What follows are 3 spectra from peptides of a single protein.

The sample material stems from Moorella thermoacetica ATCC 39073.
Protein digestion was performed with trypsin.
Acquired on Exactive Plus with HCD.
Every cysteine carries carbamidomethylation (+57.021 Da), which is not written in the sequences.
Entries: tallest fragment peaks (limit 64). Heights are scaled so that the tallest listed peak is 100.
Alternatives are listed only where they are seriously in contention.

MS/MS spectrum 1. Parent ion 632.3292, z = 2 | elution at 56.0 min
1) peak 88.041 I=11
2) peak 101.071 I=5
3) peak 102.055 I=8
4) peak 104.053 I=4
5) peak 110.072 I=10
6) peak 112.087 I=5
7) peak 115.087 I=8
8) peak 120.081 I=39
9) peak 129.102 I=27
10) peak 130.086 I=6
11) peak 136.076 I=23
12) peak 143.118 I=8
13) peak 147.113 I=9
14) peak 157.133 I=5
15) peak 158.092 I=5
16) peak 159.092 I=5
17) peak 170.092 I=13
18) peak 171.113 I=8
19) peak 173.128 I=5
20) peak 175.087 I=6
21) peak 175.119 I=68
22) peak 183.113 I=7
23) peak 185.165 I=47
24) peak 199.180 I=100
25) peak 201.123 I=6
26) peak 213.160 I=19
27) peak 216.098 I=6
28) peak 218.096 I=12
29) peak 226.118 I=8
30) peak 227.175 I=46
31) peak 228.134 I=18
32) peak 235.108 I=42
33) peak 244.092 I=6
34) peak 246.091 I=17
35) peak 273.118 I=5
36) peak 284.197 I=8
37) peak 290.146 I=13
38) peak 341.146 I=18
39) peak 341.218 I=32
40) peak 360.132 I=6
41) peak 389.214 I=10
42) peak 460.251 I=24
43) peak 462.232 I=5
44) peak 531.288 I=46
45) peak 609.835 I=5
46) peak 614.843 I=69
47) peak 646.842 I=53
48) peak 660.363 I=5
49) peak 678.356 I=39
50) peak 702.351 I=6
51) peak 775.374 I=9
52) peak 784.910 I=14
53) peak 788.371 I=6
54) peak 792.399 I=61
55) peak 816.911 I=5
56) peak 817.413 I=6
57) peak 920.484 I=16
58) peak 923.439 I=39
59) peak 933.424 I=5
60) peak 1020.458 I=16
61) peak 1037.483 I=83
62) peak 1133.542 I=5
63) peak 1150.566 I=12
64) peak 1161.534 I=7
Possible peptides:
  ILNMNFAAVDR (confident, 99%)
Assignments:
1) peak 88.041 I=11 Imm-D
2) peak 101.071 I=5 unassigned
3) peak 102.055 I=8 unassigned
4) peak 104.053 I=4 Imm-M
5) peak 110.072 I=10 unassigned
6) peak 112.087 I=5 Imm-R-NH3
7) peak 115.087 I=8 unassigned
8) peak 120.081 I=39 Imm-F
9) peak 129.102 I=27 unassigned
10) peak 130.086 I=6 unassigned
11) peak 136.076 I=23 unassigned
12) peak 143.118 I=8 internal-AV-CO
13) peak 147.113 I=9 unassigned
14) peak 157.133 I=5 unassigned
15) peak 158.092 I=5 y1-NH3
16) peak 159.092 I=5 unassigned
17) peak 170.092 I=13 unassigned
18) peak 171.113 I=8 internal-AV
19) peak 173.128 I=5 unassigned
20) peak 175.087 I=6 unassigned
21) peak 175.119 I=68 y1
22) peak 183.113 I=7 unassigned
23) peak 185.165 I=47 unassigned
24) peak 199.180 I=100 a2
25) peak 201.123 I=6 unassigned
26) peak 213.160 I=19 unassigned
27) peak 216.098 I=6 unassigned
28) peak 218.096 I=12 internal-NM-CO
29) peak 226.118 I=8 unassigned
30) peak 227.175 I=46 b2
31) peak 228.134 I=18 internal-LN
32) peak 235.108 I=42 unassigned
33) peak 244.092 I=6 unassigned
34) peak 246.091 I=17 internal-NM
35) peak 273.118 I=5 y2-NH3
36) peak 284.197 I=8 unassigned
37) peak 290.146 I=13 y2
38) peak 341.146 I=18 unassigned
39) peak 341.218 I=32 b3
40) peak 360.132 I=6 internal-NMN
41) peak 389.214 I=10 y3
42) peak 460.251 I=24 y4
43) peak 462.232 I=5 unassigned
44) peak 531.288 I=46 y5
45) peak 609.835 I=5 unassigned
46) peak 614.843 I=69 unassigned
47) peak 646.842 I=53 unassigned
48) peak 660.363 I=5 unassigned
49) peak 678.356 I=39 y6
50) peak 702.351 I=6 unassigned
51) peak 775.374 I=9 y7-NH3
52) peak 784.910 I=14 unassigned
53) peak 788.371 I=6 unassigned
54) peak 792.399 I=61 y7
55) peak 816.911 I=5 unassigned
56) peak 817.413 I=6 unassigned
57) peak 920.484 I=16 unassigned
58) peak 923.439 I=39 y8
59) peak 933.424 I=5 unassigned
60) peak 1020.458 I=16 y9-NH3
61) peak 1037.483 I=83 y9
62) peak 1133.542 I=5 y10-NH3
63) peak 1150.566 I=12 y10
64) peak 1161.534 I=7 unassigned

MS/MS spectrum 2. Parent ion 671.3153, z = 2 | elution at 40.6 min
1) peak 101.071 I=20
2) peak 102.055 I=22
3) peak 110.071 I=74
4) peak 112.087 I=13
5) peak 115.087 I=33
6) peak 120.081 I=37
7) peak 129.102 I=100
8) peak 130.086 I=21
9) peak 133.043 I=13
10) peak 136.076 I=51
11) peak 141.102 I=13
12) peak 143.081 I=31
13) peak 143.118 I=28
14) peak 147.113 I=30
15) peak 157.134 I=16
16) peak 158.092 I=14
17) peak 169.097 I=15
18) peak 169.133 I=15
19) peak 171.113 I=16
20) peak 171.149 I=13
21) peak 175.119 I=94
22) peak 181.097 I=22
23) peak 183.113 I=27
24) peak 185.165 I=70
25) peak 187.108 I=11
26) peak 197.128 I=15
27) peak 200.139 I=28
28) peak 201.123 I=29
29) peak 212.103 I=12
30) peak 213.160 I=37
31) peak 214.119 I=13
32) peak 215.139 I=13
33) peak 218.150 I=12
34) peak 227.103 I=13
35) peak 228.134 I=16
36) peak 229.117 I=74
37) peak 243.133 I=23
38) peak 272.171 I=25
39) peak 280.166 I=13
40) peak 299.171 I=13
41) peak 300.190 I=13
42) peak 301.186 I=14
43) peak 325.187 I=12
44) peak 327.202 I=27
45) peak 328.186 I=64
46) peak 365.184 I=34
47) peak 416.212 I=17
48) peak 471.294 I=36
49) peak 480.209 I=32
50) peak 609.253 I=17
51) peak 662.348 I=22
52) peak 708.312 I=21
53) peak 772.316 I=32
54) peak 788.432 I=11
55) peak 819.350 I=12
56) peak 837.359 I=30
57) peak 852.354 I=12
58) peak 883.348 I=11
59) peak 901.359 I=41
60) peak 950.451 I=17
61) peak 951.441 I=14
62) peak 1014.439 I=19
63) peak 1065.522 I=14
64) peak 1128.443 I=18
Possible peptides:
  IDVIEYEDM(ox)AK (confident, 99%)
Assignments:
1) peak 101.071 I=20 unassigned
2) peak 102.055 I=22 Imm-E
3) peak 110.071 I=74 unassigned
4) peak 112.087 I=13 unassigned
5) peak 115.087 I=33 unassigned
6) peak 120.081 I=37 unassigned
7) peak 129.102 I=100 y1-H2O
8) peak 130.086 I=21 y1-NH3
9) peak 133.043 I=13 unassigned
10) peak 136.076 I=51 Imm-Y
11) peak 141.102 I=13 unassigned
12) peak 143.081 I=31 unassigned
13) peak 143.118 I=28 unassigned
14) peak 147.113 I=30 y1
15) peak 157.134 I=16 unassigned
16) peak 158.092 I=14 unassigned
17) peak 169.097 I=15 unassigned
18) peak 169.133 I=15 unassigned
19) peak 171.113 I=16 unassigned
20) peak 171.149 I=13 unassigned
21) peak 175.119 I=94 unassigned
22) peak 181.097 I=22 unassigned
23) peak 183.113 I=27 unassigned
24) peak 185.165 I=70 unassigned
25) peak 187.108 I=11 unassigned
26) peak 197.128 I=15 unassigned
27) peak 200.139 I=28 y2-H2O
28) peak 201.123 I=29 a2
29) peak 212.103 I=12 unassigned
30) peak 213.160 I=37 unassigned
31) peak 214.119 I=13 unassigned
32) peak 215.139 I=13 unassigned
33) peak 218.150 I=12 y2
34) peak 227.103 I=13 unassigned
35) peak 228.134 I=16 unassigned
36) peak 229.117 I=74 b2
37) peak 243.133 I=23 unassigned
38) peak 272.171 I=25 unassigned
39) peak 280.166 I=13 unassigned
40) peak 299.171 I=13 unassigned
41) peak 300.190 I=13 a3
42) peak 301.186 I=14 y3-CH4SO
43) peak 325.187 I=12 unassigned
44) peak 327.202 I=27 unassigned
45) peak 328.186 I=64 b3
46) peak 365.184 I=34 y3
47) peak 416.212 I=17 y4-CH4SO
48) peak 471.294 I=36 unassigned
49) peak 480.209 I=32 y4
50) peak 609.253 I=17 y5
51) peak 662.348 I=22 unassigned
52) peak 708.312 I=21 unassigned
53) peak 772.316 I=32 y6
54) peak 788.432 I=11 unassigned
55) peak 819.350 I=12 unassigned
56) peak 837.359 I=30 y7-CH4SO
57) peak 852.354 I=12 unassigned
58) peak 883.348 I=11 y7-H2O
59) peak 901.359 I=41 y7
60) peak 950.451 I=17 unassigned
61) peak 951.441 I=14 unassigned
62) peak 1014.439 I=19 y8
63) peak 1065.522 I=14 unassigned
64) peak 1128.443 I=18 unassigned

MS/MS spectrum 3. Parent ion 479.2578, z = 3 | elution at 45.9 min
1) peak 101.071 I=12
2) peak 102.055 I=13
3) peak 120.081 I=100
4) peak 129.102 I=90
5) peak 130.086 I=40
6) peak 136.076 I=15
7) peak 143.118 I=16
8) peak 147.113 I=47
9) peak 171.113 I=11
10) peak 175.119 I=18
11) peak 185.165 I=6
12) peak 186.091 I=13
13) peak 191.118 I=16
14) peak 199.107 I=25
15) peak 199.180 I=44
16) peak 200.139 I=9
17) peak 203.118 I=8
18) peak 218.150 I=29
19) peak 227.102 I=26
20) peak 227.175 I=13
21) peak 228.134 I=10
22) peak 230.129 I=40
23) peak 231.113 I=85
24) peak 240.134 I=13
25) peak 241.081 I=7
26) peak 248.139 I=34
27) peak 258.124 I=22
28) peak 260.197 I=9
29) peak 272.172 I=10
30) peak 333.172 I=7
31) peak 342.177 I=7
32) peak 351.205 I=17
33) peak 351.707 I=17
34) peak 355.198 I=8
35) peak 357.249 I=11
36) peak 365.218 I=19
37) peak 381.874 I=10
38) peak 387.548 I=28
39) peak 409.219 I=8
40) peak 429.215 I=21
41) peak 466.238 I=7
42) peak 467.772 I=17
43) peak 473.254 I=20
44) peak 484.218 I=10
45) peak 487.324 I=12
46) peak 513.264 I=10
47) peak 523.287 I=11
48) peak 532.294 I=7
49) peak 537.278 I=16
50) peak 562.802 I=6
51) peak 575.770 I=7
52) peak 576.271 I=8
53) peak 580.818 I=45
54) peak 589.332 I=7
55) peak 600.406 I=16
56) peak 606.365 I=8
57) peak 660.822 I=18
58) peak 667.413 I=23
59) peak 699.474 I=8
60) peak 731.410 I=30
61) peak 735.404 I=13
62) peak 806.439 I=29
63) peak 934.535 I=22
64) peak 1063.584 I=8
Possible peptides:
  QFPEKAEQLFAK (confident, 99%)
Assignments:
1) peak 101.071 I=12 a1
2) peak 102.055 I=13 Imm-E
3) peak 120.081 I=100 Imm-F
4) peak 129.102 I=90 y1-H2O
5) peak 130.086 I=40 y1-NH3
6) peak 136.076 I=15 unassigned
7) peak 143.118 I=16 unassigned
8) peak 147.113 I=47 y1
9) peak 171.113 I=11 unassigned
10) peak 175.119 I=18 unassigned
11) peak 185.165 I=6 unassigned
12) peak 186.091 I=13 unassigned
13) peak 191.118 I=16 unassigned
14) peak 199.107 I=25 unassigned
15) peak 199.180 I=44 unassigned
16) peak 200.139 I=9 y2-H2O
17) peak 203.118 I=8 unassigned
18) peak 218.150 I=29 y2
19) peak 227.102 I=26 unassigned
20) peak 227.175 I=13 unassigned
21) peak 228.134 I=10 unassigned
22) peak 230.129 I=40 unassigned
23) peak 231.113 I=85 unassigned
24) peak 240.134 I=13 unassigned
25) peak 241.081 I=7 unassigned
26) peak 248.139 I=34 a2
27) peak 258.124 I=22 b2-H2O
28) peak 260.197 I=9 unassigned
29) peak 272.172 I=10 unassigned
30) peak 333.172 I=7 unassigned
31) peak 342.177 I=7 b6-H2O 2+
32) peak 351.205 I=17 unassigned
33) peak 351.707 I=17 unassigned
34) peak 355.198 I=8 y9 3+
35) peak 357.249 I=11 unassigned
36) peak 365.218 I=19 y3
37) peak 381.874 I=10 unassigned
38) peak 387.548 I=28 y10 3+
39) peak 409.219 I=8 unassigned
40) peak 429.215 I=21 unassigned
41) peak 466.238 I=7 unassigned
42) peak 467.772 I=17 y8 2+
43) peak 473.254 I=20 p-H2O 3+
44) peak 484.218 I=10 b4-H2O
45) peak 487.324 I=12 unassigned
46) peak 513.264 I=10 unassigned
47) peak 523.287 I=11 y9-H2O 2+
48) peak 532.294 I=7 y9 2+
49) peak 537.278 I=16 unassigned
50) peak 562.802 I=6 unassigned
51) peak 575.770 I=7 unassigned
52) peak 576.271 I=8 unassigned
53) peak 580.818 I=45 y10 2+
54) peak 589.332 I=7 y5-NH3
55) peak 600.406 I=16 unassigned
56) peak 606.365 I=8 y5
57) peak 660.822 I=18 unassigned
58) peak 667.413 I=23 unassigned
59) peak 699.474 I=8 unassigned
60) peak 731.410 I=30 unassigned
61) peak 735.404 I=13 y6
62) peak 806.439 I=29 y7
63) peak 934.535 I=22 y8
64) peak 1063.584 I=8 y9

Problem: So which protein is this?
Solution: Pyruvate:ferredoxin oxidoreductase (Moth_0064, Q2RMD6).

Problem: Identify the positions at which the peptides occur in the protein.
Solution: IDVIEYEDMAK (181-191), ILNMNFAAVDR (594-604), QFPEKAEQLFAK (1142-1153).

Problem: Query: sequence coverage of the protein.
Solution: 3% coverage, from 34 of 1171 residues.